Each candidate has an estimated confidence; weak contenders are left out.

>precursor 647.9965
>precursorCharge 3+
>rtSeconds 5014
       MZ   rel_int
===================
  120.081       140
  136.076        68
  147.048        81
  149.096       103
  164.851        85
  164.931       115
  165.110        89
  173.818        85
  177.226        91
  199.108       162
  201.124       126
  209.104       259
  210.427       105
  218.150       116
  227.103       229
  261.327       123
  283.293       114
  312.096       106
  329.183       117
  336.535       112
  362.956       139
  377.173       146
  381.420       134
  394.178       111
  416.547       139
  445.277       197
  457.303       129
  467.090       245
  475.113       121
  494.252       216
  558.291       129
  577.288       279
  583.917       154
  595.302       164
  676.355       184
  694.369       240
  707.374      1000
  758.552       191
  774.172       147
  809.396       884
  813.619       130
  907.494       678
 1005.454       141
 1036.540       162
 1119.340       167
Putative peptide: HAWVTVDPESLFDVQAK
Confidence in the match: almost certain
PTMs: none | Formula: C89H132N22O27 | Share of listed intensity explained: 63% | Species: Candidatus Thiodictyon | Neutral mass: 1940.968 Da | Order not fixed by the main ion series: H1-A2, W3-V4, S10-L11, F12-D13, V14-Q15, A16-K17
Interpreted peaks:
707.37 → y6
809.40 → b7
907.49 → y8
577.29 → b5-18
209.10 → b2
694.37 → b6
227.10 → internal-PE
494.25 → b4
445.28 → y4
676.36 → b6-18
595.30 → b5
1036.54 → y9
199.11 → internal-PE-28
377.17 → b3-18
120.08 → Imm-F
558.29 → y10-18(2+)
201.12 → y2-17
329.18 → y3-17
218.15 → y2

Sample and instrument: The biological material was derived from Candidatus Thiodictyon syntrophicum str. Cad16. The sample: strain: Cad16T; genome: GCA_002813775.1; material: cells from in situ dialysis bag culture; medium: autotrophic Pfennig's medium II; setting: Lake Cadagno chemocline, in situ. The sample was digested using trypsin. Mass spectrometer: Q Exactive. Fragmentation method: HCD.